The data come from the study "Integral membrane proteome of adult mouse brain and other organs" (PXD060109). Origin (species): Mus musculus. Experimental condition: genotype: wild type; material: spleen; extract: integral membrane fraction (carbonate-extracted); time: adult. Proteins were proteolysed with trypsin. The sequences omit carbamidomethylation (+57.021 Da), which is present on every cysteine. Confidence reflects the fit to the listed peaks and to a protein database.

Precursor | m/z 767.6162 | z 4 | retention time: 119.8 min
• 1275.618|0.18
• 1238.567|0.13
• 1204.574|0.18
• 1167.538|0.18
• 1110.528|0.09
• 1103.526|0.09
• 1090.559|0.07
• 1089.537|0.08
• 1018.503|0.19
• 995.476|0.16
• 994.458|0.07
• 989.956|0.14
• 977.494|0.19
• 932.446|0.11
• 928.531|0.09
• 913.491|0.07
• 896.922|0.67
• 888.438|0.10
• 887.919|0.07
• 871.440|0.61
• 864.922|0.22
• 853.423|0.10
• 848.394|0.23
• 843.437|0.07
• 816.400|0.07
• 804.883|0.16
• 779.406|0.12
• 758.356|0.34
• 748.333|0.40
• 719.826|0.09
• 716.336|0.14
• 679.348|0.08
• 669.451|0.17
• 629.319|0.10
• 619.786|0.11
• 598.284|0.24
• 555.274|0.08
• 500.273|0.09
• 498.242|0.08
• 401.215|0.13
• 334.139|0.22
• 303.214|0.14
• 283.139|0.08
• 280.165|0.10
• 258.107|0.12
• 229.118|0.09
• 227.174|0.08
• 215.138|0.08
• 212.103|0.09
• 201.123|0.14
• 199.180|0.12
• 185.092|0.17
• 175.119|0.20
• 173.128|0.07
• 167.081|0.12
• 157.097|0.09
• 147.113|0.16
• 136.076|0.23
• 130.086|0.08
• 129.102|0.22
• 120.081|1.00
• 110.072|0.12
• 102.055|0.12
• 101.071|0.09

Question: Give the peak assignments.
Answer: 175.119 = y1 | 303.214 = y2 | 779.406 = y6 | 995.476 = y8 | 498.242 = y8++ | 1167.538 = y10 | 1238.567 = y11 | 619.786 = y11++ | 719.826 = y13++ | 748.333 = y14++ | 804.883 = y15++ | 848.394 = y16++ | 896.922 = y17++ | 598.284 = y17+++ | 932.446 = y18++ | 989.956 = y19++ | 500.273 = b4 | 629.319 = b5 | 758.356 = b6 | 871.440 = b7 | 1018.503 = b8 | 1089.537 = b9 | 1204.574 = b10 | 1275.618 = b11 | 1103.526 = y10-CH4SO | 716.336 = y14-CH4SO++ | 816.400 = y16-CH4SO++ | 864.922 = y17-CH4SO++ | 887.919 = y17-H2O++ | 185.092 = b3-H2O++ | 853.423 = b7-H2O | 173.128 = int. SL-CO | 201.123 = int. SL | 258.107 = int. ADA | 334.139 = int. FAD | 555.274 = int. PSLGAE | 102.055 = imm E | 120.081 = imm F

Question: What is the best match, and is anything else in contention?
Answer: KEELEELFADAPSLGAEAGDTDM[Oxidation]SIEKR
ID confidence: 0.99
Runners-up: n/a

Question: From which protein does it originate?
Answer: Spectrin beta chain, erythrocytic (Sptb, P15508), residues 1424 to 1451.

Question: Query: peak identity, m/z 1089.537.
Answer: The peak at m/z 1089.537 is assigned to b9, which represents the first 9 residues (KEELEELFA), charge 1+.

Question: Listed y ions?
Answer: y1, y2, y6, y8, y10, y11, y13, y14, y15, y16, y17, y18 and y19.

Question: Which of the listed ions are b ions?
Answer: b4, b5, b6, b7, b8, b9, b10 and b11.